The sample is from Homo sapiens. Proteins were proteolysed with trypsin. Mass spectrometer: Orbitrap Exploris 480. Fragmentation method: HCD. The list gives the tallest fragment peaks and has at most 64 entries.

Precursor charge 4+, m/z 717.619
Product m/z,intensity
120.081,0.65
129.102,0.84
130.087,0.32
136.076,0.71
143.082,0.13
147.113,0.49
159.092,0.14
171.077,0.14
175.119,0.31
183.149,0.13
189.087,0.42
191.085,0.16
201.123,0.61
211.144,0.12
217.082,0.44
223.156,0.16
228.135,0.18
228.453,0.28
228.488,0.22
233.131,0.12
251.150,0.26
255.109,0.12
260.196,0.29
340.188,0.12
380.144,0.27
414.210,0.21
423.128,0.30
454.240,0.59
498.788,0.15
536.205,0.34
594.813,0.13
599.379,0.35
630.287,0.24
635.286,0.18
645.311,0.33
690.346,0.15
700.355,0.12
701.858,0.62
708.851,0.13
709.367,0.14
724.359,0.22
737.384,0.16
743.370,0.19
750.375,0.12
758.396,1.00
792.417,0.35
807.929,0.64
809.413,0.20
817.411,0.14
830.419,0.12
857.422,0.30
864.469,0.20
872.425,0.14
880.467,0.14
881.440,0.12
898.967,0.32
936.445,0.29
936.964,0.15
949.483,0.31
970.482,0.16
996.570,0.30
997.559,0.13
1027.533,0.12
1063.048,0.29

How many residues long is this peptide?
25 residues.

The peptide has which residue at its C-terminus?
Lysine (K)

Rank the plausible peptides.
{"SEYLHINITGEDRSQQPGDKPLELK": "confident"}

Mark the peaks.
y1-H2O (129.102), imm Y (136.076), y1 (147.113), b2 (217.082), a2 (189.087), y21^3 (792.417), y5 (599.379), y16^2 (898.967), y1-NH3 (130.087), y17^2 (949.483), b7 (857.422), y9 (996.570), y19^2 (1063.048), b16^2 (936.445), y2 (260.196), b3 (380.144), b5 (630.287), YLH internal (414.210), b6 (743.370), y9^2 (498.788), b15^2 (872.425), PLE internal (340.188)